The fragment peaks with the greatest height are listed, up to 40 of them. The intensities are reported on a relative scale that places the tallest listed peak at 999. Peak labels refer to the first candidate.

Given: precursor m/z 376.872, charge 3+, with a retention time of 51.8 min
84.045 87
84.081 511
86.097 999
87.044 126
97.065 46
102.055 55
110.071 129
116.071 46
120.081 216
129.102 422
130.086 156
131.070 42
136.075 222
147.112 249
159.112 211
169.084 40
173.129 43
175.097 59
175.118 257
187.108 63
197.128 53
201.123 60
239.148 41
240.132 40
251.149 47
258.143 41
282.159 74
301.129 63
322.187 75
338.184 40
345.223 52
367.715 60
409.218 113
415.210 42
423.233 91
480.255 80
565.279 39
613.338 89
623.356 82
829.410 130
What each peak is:
m/z 175.118: y1 +R
m/z 613.338: y5
m/z 829.410: y7 +SE
m/z 415.210: y7^2+
m/z 201.123: b2 +LS
m/z 173.129: a2
m/z 338.184: internal SLH
m/z 84.045: imm E-18
m/z 86.097: imm L/I
m/z 102.055: imm E
m/z 110.071: imm H
Rank 1: LSVSETSLHR 90%
Chemical formula: C47H81N15O17; Calculated monoisotopic mass: 1127.5935 Da; Stretches of unproven order: L1-S2, S4-E5, T6-H9

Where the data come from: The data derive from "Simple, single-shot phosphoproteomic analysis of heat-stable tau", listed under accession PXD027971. Species listed for the study: Macaca mulatta and Rattus norvegicus. The sample: material: dorsolateral prefrontal cortex; time: 7 years of age; age group: young; extract: heat-stable fraction, total lysate (unenriched). The digestion used trypsin. Acquired on Q Exactive.